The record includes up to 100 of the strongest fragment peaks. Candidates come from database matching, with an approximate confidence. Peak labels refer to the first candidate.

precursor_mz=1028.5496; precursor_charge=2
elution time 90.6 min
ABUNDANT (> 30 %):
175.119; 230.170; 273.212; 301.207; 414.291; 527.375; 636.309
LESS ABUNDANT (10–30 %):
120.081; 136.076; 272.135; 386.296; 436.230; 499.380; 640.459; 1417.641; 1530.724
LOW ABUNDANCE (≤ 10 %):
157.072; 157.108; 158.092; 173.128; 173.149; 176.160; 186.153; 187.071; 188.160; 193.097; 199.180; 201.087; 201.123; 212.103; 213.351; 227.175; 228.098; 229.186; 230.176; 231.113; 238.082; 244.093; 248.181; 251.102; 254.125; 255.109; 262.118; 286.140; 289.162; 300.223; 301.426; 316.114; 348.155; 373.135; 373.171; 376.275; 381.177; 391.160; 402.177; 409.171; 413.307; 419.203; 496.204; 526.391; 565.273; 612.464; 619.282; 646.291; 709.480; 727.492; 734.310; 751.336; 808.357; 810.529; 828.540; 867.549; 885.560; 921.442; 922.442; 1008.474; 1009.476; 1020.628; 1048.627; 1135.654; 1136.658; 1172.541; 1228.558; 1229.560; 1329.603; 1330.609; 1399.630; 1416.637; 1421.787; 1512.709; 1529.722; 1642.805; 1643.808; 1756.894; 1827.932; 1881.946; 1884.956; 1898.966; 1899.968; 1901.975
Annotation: 175.119 y1, 289.162 y2, 436.230 y3, 565.273 y4, 636.309 y5, 751.336 y6, 808.357 y7, 921.442 y8, 1008.474 y9, 1228.558 y11, 1329.603 y12, 1416.637 y13, 1529.722 y14, 1642.805 y15, 301.207 b1, 414.291 b2, 527.375 b3, 640.459 b4, 727.492 b5, 828.540 b6, 885.560 b7, 1048.627 b8, 1135.654 b9, 157.108 y1-H2O, 158.092 y1-NH3, 272.135 y2-NH3, 419.203 y3-NH3, 619.282 y5-NH3, 734.310 y6-NH3, 709.480 b5-H2O, 810.529 b6-H2O, 867.549 b7-H2O, 273.212 a1, 386.296 a2, 499.380 a3, 612.464 a4, 1020.628 a8, 173.128 int(IS-CO), 187.071 int(DA), 199.180 int(LL-CO), 201.087 int(AE), 201.123 int(IS), 227.175 int(LL), 244.093 int(GDA), 251.102 int(YS), 262.118 int(FN), 286.140 int(LGD), 316.114 int(DAE), 348.155 int(AEF), 373.135 int(GDAE), 373.171 int(SLGD), 391.160 int(EFN), 409.171 int(STGY), 120.081 immonium F, 136.076 immonium Y, 230.170 cleaved tag, 922.442 y8 M+1, 1009.476 y9 M+1, 1136.658 b9 M+1, 1229.560 y11 M+1
Best hit: [+229.1629]-ALLISTGYSLGDAEFNR [0.99]
Theoretical neutral mass: 2055.0840 Da
Mass error: +0.3 ppm
Protein's organism: Mus musculus
Observed mass: 2055.085 Da

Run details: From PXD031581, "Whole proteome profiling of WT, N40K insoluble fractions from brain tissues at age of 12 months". organism=Mus musculus. Sample details: run type: fraction series; material: hippocampus; time: 12 months of age; extract: RIPA-insoluble fraction (8 M urea, 2% SDS); tmt mix: wild type and N40K transgenic; fraction: 30. enzyme=trypsin. Instrument: Q Exactive HF (fragmentation by HCD).